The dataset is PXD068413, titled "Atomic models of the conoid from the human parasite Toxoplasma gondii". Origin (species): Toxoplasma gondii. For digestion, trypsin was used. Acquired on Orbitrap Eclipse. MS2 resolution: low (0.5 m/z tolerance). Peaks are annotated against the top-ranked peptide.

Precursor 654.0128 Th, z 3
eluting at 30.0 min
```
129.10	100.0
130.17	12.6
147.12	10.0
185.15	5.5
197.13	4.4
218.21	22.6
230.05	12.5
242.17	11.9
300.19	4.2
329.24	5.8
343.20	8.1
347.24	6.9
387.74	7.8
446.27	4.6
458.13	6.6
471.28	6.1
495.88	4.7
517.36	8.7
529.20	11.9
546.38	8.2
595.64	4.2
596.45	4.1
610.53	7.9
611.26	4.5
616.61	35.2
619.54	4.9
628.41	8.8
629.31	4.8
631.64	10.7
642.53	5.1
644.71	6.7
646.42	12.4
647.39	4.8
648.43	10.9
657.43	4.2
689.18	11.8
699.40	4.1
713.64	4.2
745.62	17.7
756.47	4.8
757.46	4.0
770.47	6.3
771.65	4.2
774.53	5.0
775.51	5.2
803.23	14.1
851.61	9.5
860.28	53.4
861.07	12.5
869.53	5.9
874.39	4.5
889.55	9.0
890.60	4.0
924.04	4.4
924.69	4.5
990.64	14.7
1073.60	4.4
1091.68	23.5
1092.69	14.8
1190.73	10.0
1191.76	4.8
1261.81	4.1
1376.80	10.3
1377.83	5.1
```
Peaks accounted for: 129.10 [y1-H2O]; 147.12 [y1]; 218.21 [y2]; 242.17 [b2]; 329.24 [y3-H2O]; 347.24 [y3]; 387.74 [y7^2]; 446.27 [y4]; 471.28 [b4]; 495.88 [y9^2]; 517.36 [y5]; 546.38 [y10^2]; 616.61 [y17^3]; 628.41 [y6-H2O]; 629.31 [y6-H2O+i]; 631.64 [y12^2]; 646.42 [y6]; 647.39 [y6+i]; 648.43 [p-H2O^3]; 689.18 [y13^2]; 699.40 [b6]; 745.62 [y14^2]; 756.47 [y7-H2O]; 770.47 [b7]; 774.53 [y7]; 803.23 [y15^2]; 851.61 [b8-H2O or y16-NH3^2]; 860.28 [y16^2]; 869.53 [b8]; 889.55 [y8]; 890.60 [y8+i]; 924.04 [y17^2]; 990.64 [y9]; 1073.60 [y10-H2O]; 1091.68 [y10]; 1092.69 [y10+i]; 1190.73 [y11]; 1191.76 [y11+i]; 1261.81 [y12]; 1376.80 [y13]; 1377.83 [y13+i]
Suggested sequence: LKNDIDAVTTDKEAVEAK (confident, 99%)
Modifications: none; Formula: C83H142N22O32; Calculated monoisotopic mass: 1959.0161 Da; Mass error: +0.3 ppm; Intensity explained: 78%; Species: Toxoplasma gondii; Observed mass: 1959.017 Da